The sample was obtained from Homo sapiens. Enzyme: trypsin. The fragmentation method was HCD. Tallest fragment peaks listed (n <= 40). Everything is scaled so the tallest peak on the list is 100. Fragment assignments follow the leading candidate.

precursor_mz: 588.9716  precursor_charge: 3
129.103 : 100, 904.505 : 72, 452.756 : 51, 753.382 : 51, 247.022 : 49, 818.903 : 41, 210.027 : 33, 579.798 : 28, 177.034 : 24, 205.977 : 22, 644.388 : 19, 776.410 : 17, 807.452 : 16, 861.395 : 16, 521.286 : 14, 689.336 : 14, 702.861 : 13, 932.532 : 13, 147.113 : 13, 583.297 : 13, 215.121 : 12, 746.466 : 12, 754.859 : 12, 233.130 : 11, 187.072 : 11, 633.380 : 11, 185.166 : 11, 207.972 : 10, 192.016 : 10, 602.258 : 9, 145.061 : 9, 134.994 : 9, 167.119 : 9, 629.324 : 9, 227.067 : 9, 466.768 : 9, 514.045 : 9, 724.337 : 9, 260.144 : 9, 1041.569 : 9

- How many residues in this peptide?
  Its length is 14 residues.

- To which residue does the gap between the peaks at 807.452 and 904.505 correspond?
  For a gap of 97.053, the match is proline (P), with residue mass 97.053.

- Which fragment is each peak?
  129.103 (y1-H2O+) | 147.113 (y1+) | 260.144 (b2+) | 452.756 (y7++) | 521.286 (y8++) | 583.297 (p-NH3+++) | 629.324 (y10++) | 644.388 (y5+) | 702.861 (y11++) | 724.337 (b6+) | 753.382 (y12++) | 807.452 (y6+) | 818.903 (y13++) | 861.395 (b7+) | 904.505 (y7+) | 1041.569 (y8+)

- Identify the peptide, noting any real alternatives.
  1. KMTFSEHPYNNLRK	firm, 99%